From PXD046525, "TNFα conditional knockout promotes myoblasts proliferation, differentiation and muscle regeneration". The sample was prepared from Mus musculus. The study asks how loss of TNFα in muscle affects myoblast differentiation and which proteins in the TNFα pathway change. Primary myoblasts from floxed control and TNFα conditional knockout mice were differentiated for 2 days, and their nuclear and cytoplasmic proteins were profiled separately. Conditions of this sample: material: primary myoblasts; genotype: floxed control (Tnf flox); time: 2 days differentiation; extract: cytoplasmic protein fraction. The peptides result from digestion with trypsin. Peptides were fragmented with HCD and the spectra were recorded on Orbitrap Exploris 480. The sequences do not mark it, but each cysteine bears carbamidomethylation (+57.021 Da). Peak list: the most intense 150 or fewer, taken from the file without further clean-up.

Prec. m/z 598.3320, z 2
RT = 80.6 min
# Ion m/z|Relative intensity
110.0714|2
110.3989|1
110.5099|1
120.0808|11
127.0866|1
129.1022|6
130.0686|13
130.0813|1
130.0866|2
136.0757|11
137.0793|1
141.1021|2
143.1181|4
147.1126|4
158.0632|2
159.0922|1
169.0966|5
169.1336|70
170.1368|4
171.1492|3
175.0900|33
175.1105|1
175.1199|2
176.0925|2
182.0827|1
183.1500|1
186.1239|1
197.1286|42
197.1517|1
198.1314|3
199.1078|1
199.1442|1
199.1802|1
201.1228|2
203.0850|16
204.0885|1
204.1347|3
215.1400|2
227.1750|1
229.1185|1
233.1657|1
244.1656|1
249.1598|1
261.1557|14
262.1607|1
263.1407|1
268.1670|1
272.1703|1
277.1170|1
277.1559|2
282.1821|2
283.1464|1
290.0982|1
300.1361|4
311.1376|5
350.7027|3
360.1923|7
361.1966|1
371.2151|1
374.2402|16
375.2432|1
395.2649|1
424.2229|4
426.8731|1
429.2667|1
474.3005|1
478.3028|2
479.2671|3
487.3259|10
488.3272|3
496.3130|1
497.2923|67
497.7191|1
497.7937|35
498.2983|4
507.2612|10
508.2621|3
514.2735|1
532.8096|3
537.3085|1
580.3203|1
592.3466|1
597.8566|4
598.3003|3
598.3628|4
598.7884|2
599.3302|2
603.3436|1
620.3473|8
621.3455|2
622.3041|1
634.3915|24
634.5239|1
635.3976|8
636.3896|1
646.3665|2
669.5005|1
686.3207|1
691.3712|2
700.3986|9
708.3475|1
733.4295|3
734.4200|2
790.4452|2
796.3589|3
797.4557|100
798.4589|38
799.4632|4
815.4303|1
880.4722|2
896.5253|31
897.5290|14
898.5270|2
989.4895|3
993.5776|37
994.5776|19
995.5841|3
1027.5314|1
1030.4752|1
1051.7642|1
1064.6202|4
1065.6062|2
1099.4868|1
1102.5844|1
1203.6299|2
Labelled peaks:
  147.1126 y1
  204.1347 y2
  261.1557 y3
  374.2402 y4
  487.3259 y5
  244.1656 y5^2
  634.3915 y6
  797.4557 y7
  896.5253 y8
  993.5776 y9
  497.2923 y9^2
  1064.6202 y10
  532.8096 y10^2
  203.0850 b2
  300.1361 b3
  129.1022 y1-H2O
  130.0866 y1-NH3
  186.1239 y2-H2O
  175.0900 a2
  141.1021 int(AP-CO)
  169.0966 int(AP)
  169.1336 int(PV-CO)
  197.1286 int(PV)
  199.1802 int(IL-CO)
  227.1750 int(IL)
  263.1407 int(VY)
  268.1670 int(APV)
  283.1464 int(YF-CO)
  311.1376 int(YF)
  360.1923 int(PVY)
  424.2229 int(YFI)
  507.2612 int(PVYF)
  537.3085 int(YFIL)
  620.3473 int(PVYFI)
  733.4295 int(PVYFIL)
  120.0808 imm(F)
  136.0757 imm(Y)
  137.0793 imm(Y) 13C
  170.1368 int(PV-CO) 13C
  176.0925 a2 13C
  198.1314 int(PV) 13C
  204.0885 b2 13C
  262.1607 y3 13C
  361.1966 int(PVY) 13C
  375.2432 y4 13C
  488.3272 y5 13C
  497.7937 y9^2 13C
  498.2983 y9^2 13C2
  508.2621 int(PVYF) 13C
  621.3455 int(PVYFI) 13C
  635.3976 y6 13C
  798.4589 y7 13C
  799.4632 y7 13C2
  897.5290 y8 13C
  898.5270 y8 13C2
  994.5776 y9 13C
  995.5841 y9 13C2
Putative peptide: MAPVYFILGGK
Confidence: confident, 99%
Modified residues: none
Formula: C58H90N12O13S
Intensity explained: 85%
Protein: Acid ceramidase (Asah1, Q9WV54)
Species: Mus musculus
Observed mass: 1194.649 Da
Termini: one end was not made by the enzyme
Order taken from the database: none